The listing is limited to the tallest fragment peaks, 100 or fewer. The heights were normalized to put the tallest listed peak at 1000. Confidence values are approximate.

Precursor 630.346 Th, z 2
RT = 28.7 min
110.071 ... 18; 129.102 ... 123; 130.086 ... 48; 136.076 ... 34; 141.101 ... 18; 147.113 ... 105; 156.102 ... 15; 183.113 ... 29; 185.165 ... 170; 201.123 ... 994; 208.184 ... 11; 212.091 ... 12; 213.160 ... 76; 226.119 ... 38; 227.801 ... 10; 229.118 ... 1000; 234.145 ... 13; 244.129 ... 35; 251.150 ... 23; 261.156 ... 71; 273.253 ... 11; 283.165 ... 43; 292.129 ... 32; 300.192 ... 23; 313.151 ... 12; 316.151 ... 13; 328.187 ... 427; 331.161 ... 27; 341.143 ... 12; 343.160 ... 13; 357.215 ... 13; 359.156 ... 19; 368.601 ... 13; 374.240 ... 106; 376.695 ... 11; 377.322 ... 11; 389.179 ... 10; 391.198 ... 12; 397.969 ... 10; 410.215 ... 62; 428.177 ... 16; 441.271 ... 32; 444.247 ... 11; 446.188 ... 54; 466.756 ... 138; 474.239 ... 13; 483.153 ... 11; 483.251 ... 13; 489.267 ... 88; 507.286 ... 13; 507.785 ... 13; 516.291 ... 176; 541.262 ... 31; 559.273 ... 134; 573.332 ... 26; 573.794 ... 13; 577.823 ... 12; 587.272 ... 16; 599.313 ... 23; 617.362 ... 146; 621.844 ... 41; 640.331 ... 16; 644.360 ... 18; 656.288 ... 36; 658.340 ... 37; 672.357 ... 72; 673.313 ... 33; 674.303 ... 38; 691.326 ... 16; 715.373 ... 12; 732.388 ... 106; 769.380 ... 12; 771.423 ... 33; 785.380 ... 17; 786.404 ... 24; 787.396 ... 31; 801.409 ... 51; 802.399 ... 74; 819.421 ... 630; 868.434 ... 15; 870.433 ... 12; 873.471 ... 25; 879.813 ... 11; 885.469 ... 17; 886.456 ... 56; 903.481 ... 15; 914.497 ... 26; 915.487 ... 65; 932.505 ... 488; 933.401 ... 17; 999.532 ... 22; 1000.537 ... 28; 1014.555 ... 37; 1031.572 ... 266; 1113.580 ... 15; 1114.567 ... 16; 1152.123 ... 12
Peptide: DIVISDKDLNK, high
Mods: none
Formula: C54H94N14O20
Calculated monoisotopic mass: 1258.6769 Da
Share of listed intensity explained: 82%
Bonds covered: 9 of 10
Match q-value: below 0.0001
Explained peaks:
mz,ion
147.113,y1
261.156,y2
374.240,y3
489.267,y4
617.362,y5
732.388,y6
819.421,y7
410.215,y7++
932.505,y8
466.756,y8++
1031.572,y9
516.291,y9++
229.118,b2
328.187,b3
441.271,b4
771.423,b7
886.456,b8
999.532,b9
1113.580,b10
129.102,y1-H2O
130.086,y1-NH3
244.129,y2-NH3
357.215,y3-NH3
801.409,y7-H2O
802.399,y7-NH3
914.497,y8-H2O
915.487,y8-NH3
1014.555,y9-NH3
507.286,y9-H2O++
868.434,b8-H2O
201.123,a2
300.192,a3
185.165,int. IV-CO
213.160,int. IV
313.151,int. SDK-H2O
316.151,int. ISD
331.161,int. SDK
343.160,int. DLN
359.156,int. DKD
444.247,int. ISDK
446.188,int. SDKD
507.785,y9-H2O++ M+1

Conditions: Derived from Prevotella intermedia ATCC 25611 = DSM 20706. Conditions of this sample: strain: ATCC 25611. Enzyme used for proteolysis: trypsin. The mass spectrometer used for acquisition was Orbitrap Fusion Lumos.